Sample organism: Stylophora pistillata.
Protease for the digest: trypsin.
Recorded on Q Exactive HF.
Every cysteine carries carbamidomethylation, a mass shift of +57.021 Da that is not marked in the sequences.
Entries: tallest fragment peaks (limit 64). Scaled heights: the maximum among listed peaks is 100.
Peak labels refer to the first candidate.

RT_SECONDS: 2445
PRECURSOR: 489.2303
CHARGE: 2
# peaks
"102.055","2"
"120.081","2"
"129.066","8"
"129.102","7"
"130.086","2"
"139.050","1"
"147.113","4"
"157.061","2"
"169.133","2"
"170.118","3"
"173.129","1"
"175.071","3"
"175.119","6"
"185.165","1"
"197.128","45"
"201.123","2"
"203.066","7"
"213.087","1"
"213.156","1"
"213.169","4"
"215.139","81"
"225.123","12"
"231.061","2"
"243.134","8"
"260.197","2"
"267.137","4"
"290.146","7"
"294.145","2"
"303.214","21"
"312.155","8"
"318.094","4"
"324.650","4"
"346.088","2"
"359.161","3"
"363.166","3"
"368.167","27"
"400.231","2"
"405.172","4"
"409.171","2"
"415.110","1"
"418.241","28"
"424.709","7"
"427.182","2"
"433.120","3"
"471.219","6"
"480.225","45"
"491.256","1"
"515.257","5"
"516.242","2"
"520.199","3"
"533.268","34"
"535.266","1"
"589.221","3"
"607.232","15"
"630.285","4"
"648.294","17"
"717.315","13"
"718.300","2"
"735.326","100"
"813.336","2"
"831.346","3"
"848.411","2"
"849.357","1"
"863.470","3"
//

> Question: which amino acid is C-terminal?
Lysine [K].

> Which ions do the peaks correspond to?
y1 +K at 147.113, y2 +R at 303.214, y3 +D at 418.241, y4 +D at 533.268, y4++ at 267.137, y5 +D at 648.294, y5++ at 324.650, y6 +S at 735.326, y6++ at 368.167, y7 +I at 848.411, y7++ at 424.709, b2 +EI at 243.134, b7 at 831.346, y1-H2O at 129.102, y1-NH3 at 130.086, y3-H2O at 400.231, y4-H2O at 515.257, y4-NH3 at 516.242, y5-H2O at 630.285, y6-H2O at 717.315, y6-NH3 at 718.300, y6-H2O++ at 359.161, b2-H2O at 225.123, b3-H2O at 312.155, b4-H2O at 427.182, b7-H2O at 813.336, a1 at 102.055, a2 at 215.139, parent-H2O++ at 480.225, internal IS-CO at 173.129, internal SD-CO at 175.071, internal IS at 201.123, internal SD at 203.066, internal DD at 231.061, internal SDD at 318.094, internal DDD at 346.088, internal SDDD at 433.120

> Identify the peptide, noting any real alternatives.
EISDDDRK
Assignment confidence: near certain, 99%